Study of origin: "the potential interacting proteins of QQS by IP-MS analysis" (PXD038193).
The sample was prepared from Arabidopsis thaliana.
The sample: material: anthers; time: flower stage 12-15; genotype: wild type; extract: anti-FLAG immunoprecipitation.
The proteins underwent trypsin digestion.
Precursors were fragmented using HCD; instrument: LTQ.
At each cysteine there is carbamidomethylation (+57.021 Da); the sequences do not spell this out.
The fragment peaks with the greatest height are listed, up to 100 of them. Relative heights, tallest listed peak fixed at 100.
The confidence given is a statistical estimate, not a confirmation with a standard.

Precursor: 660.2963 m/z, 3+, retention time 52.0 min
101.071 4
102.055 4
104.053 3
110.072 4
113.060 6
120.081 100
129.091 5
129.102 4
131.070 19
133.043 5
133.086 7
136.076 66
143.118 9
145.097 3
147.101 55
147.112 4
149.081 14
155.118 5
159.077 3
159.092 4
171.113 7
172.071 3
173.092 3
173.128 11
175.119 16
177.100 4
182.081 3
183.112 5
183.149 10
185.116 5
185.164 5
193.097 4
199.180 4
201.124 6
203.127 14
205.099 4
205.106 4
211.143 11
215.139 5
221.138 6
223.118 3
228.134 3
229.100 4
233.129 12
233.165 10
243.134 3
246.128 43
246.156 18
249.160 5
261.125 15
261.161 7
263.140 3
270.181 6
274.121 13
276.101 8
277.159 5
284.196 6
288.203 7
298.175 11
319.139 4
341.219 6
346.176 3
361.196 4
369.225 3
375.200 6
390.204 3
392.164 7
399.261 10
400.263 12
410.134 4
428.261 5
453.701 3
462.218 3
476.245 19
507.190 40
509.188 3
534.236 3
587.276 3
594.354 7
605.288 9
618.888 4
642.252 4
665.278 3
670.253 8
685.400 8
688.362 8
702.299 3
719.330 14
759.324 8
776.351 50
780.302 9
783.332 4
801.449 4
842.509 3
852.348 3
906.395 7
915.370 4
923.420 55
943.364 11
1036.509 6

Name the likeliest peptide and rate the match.
CLPYMDYIFGNETEAR
Assignment confidence: confident

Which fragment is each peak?
102.055 = imm(E) | 104.053 = imm(M) | 120.081 = imm(F) | 133.043 = a1 | 136.076 = imm(Y) | 172.071 = internal GN | 175.119 = y1 | 183.149 = internal LP-CO | 205.099 = internal FG | 211.143 = internal LP | 233.129 = internal PY-CO | 233.165 = internal IF-CO | 246.128 = a2 | 246.156 = y2 | 261.125 = internal PY | 261.161 = internal IF | 274.121 = b2 | 319.139 = internal FGN | 375.200 = y3 | 392.164 = internal PYM | 410.134 = internal YMD | 453.701 = y8-NH3++ | 462.218 = y8++ | 476.245 = y4 | 507.190 = internal PYMD | 534.236 = b4 | 587.276 = y5-H2O | 605.288 = y5 | 665.278 = b5 | 670.253 = internal PYMDY | 702.299 = y6-NH3 | 719.330 = y6 | 759.324 = y7-NH3 | 776.351 = y7 | 780.302 = b6 | 783.332 = internal PYMDYI | 906.395 = y8-NH3 | 915.370 = a7 | 923.420 = y8 | 943.364 = b7 | 1036.509 = y9

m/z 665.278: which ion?
m/z 665.278 is assigned as b5, that is, the first 5 residues (CLPYM), charge 1+.

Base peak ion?
The peak at m/z 120.081 is imm(F): the immonium ion of phenylalanine.